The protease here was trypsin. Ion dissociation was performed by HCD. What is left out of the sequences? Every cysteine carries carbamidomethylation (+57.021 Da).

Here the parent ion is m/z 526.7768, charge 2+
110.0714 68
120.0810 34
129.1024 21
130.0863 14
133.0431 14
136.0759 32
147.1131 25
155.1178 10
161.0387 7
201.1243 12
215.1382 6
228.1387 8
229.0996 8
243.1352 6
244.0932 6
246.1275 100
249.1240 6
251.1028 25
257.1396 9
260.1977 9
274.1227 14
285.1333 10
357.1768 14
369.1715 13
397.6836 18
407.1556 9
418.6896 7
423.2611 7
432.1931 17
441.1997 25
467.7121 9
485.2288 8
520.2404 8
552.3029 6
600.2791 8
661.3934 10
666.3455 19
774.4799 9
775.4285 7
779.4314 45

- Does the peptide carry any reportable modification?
  No, none to report.

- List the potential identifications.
  CIINEYLK (confident)

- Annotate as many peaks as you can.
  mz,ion
129.1024,y1-H2O
130.0863,y1-NH3
133.0431,a1
136.0759,immonium Y
147.1131,y1
244.0932,int. NE
246.1275,a2
260.1977,y2
274.1227,b2
357.1768,int. INE
407.1556,int. NEY
423.2611,y3
520.2404,int. INEY
552.3029,y4
666.3455,y5
779.4314,y6

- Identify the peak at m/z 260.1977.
  The m/z 260.1977 peak is y2, meaning the last 2 residues (LK), charge 1+.

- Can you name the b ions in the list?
  b2.

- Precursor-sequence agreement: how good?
  The deviation from the calculated m/z of 526.7759 is +1.7 ppm.

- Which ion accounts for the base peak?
  The ion a2 gives the peak at m/z 246.1275; it corresponds to the first 2 residues (CI), charge 1+, minus CO.